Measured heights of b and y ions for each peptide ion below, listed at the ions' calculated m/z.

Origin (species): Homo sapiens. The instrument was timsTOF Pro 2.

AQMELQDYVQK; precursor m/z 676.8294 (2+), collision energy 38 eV
374.240 755 y3
460.186 792 b4
537.303 999 y4
652.330 500 y5
780.389 938 y6
893.473 658 y7
1022.515 110 y8
1153.556 853 y9

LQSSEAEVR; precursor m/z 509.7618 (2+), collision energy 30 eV
329.182 999 b3
603.310 696 y5
690.342 898 y6
745.336 253 b7
777.374 329 y7

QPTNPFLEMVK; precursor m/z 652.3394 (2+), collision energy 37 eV
377.222 69 y3
506.264 356 y4
538.262 381 b5
619.348 999 y5
766.417 656 y6
863.470 949 y7
977.512 549 y8
1058.498 319 b9
1078.560 306 y9

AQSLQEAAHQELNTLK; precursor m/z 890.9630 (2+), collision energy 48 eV
361.245 467 y3
475.287 328 y4
528.278 876 b5
588.372 663 y5
657.320 753 b6
717.414 459 y6
728.357 237 b7
799.394 401 b8
845.473 459 y7
936.453 442 b9
982.532 74 y8
1053.569 565 y9
1064.512 999 b10
1124.606 369 y10
1193.555 631 b11
1253.648 90 y11
1306.639 393 b12
1381.707 549 y12
1420.682 549 b13
1494.791 164 y13
1521.729 393 b14
1634.813 475 b15

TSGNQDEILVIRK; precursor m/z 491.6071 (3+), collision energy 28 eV
416.298 999 y3
435.792 160 y7(2+)
488.210 349 b5
493.306 572 y8(2+)
515.366 669 y4
557.335 732 y9(2+)
603.237 112 b6
614.356 301 y10(2+)
628.450 539 y5
642.867 737 y11(2+)
686.383 994 y12(2+)
732.279 819 b7
741.535 116 y6
845.364 242 b8
870.577 233 y7
958.448 165 b9
985.604 344 y8
1113.663 145 y9

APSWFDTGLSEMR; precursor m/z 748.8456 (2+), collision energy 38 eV
256.129 481 b3
306.159 303 y2
435.202 651 y3
522.234 999 y4
589.277 555 b5
635.318 503 y5
692.340 614 y6
704.304 355 b6
793.387 562 y7
805.352 407 b7
862.373 621 b8
908.414 621 y8
975.457 318 b9
1055.483 659 y9
1062.489 385 b10
1191.532 385 b11
1241.562 266 y10
1328.594 540 y11

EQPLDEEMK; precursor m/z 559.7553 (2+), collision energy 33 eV
278.153 644 y2
407.196 999 y3
536.238 570 y4
651.265 444 y5
764.349 548 y6
841.357 67 b7
861.402 843 y7

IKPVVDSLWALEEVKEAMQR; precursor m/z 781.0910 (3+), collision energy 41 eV
242.186 141 b2
339.239 116 b3
381.700 351 y6(2+)
431.234 341 y7(2+)
434.218 158 y3
438.307 168 b4
505.255 208 y4
537.376 178 b5
555.321 210 b10(2+)
560.277 260 y9(2+)
616.819 178 y10(2+)
634.298 378 y5
652.337 324 y11(2+)
652.403 153 b6
745.377 376 y12(2+)
762.393 440 y6
801.919 193 y13(2+)
845.435 260 y14(2+)
861.461 126 y7
902.949 218 y15(2+)
919.009 131 b16(2+)
952.483 729 y16(2+)
990.504 143 y8
1002.017 361 y17(2+)
1038.598 99 b9
1050.543 999 y18(2+)
1109.635 237 b10
1114.591 262 y19(2+)
1119.546 156 y9
1222.719 237 b11
1232.630 218 y10
1303.667 304 y11
1351.762 59 b12
1489.747 114 y12
1602.831 89 y13
1689.863 49 y14

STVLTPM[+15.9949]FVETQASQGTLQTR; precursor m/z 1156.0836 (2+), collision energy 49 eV
401.239 999 b4
404.225 394 y3
502.287 404 b5
517.309 676 y4
675.378 91 y6
746.375 192 b7
890.469 888 y8
893.444 464 b8
961.506 565 y9
992.512 686 b9
1089.565 383 y10
1121.555 858 b10
1190.612 666 y11
1319.655 575 y12
1418.723 91 y13

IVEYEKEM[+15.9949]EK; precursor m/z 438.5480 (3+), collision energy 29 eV
423.191 180 y3
486.721 493 y7(2+)
551.242 999 y8(2+)
552.233 645 y4
600.776 555 y9(2+)
680.328 590 y5
762.403 69 b6
809.371 638 y6
972.434 590 y7
1101.477 201 y8

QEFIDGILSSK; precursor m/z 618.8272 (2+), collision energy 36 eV
234.145 198 y2
321.177 206 y3
405.177 385 b3
434.261 326 y4
547.345 142 y5
604.366 385 y6
719.393 999 y7
803.393 228 b7
832.477 367 y8
979.546 273 y9
1108.589 37 y10

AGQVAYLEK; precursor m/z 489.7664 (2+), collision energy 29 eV
356.193 999 b4
552.303 747 y4
623.340 747 y5
722.408 616 y6
832.420 605 b8
850.467 545 y7
907.488 928 y8